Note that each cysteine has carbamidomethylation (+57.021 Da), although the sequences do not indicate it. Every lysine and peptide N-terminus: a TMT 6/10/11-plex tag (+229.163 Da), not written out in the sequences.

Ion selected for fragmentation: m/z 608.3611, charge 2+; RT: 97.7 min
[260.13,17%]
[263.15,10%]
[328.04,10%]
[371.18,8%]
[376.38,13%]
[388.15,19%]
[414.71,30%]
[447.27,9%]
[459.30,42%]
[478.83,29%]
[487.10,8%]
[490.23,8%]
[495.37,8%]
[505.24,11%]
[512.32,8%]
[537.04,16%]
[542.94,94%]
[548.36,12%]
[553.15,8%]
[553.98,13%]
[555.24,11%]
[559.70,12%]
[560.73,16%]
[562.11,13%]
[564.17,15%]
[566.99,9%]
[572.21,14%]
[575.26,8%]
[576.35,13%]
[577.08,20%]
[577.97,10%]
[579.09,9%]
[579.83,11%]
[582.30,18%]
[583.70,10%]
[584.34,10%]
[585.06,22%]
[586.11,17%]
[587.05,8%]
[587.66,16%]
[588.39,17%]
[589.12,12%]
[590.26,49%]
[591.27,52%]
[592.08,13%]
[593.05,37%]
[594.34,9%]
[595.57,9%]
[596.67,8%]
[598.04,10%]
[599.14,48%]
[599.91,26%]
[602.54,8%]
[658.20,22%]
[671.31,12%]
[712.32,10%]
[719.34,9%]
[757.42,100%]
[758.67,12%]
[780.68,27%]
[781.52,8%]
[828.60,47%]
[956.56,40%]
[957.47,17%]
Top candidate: LDSLVAQQL
Probability: 99%
Formula: C51[13C]4H95N12[15N]O17
Theoretical neutral mass: 1214.7073 Da
Explained intensity: 28%
Specificity: one end was not made by the enzyme
Labelled peaks:
260.13: y(2)
388.15: y(3)
459.30: y(4)
671.31: y(6)
757.42: b(5)
828.60: b(6)
956.56: b(7)
371.18: y(3)-NH3
599.14: precursor-H2O++
957.47: b(7) isotope

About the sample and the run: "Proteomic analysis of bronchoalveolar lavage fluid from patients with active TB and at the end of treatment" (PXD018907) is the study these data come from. The analysed material came from Homo sapiens. BALF supernatant filtered, concentrated, albumin/IgG depleted, acetone precipitated, FASP trypsin digestion, TMT 10-plex labelling, pooled, C18 StageTip high-pH fractionation (10 fractions); nanoLC C18, Orbitrap Fusion Lumos, positive DDA SPS-MS3. Protease: trypsin. Recorded with CID fragmentation (instrument: Orbitrap Fusion Lumos). MS2 resolution: low (0.5 m/z tolerance).